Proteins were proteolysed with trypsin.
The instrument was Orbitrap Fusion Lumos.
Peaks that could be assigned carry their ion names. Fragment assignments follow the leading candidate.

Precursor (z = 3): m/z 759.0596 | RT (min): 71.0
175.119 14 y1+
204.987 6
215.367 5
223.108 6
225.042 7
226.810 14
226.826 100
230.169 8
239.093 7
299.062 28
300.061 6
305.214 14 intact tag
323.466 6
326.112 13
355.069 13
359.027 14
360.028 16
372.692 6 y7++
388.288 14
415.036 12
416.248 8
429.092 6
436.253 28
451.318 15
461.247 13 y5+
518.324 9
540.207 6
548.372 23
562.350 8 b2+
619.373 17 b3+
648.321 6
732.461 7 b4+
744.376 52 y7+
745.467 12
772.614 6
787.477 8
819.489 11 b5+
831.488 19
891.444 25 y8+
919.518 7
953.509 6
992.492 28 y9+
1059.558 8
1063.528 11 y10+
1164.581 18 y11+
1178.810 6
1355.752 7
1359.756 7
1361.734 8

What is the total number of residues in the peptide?
Its length is 18 residues.

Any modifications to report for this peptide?
Yes. Modification list: a TMTpro tag on K2.

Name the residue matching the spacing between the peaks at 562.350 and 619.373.
With a residue mass of 57.021, glycine (G) matches the gap of 57.023.

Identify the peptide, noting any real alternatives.
EK(+304.21)GISYETATFPWAASGR
Certainty: 0.99

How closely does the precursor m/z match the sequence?
That is an error of -1.6 ppm, since the calculated m/z is 759.0608.

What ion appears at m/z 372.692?
At m/z 372.692 the ion is y7++, which denotes the last 7 residues (PWAASGR), charge 2+.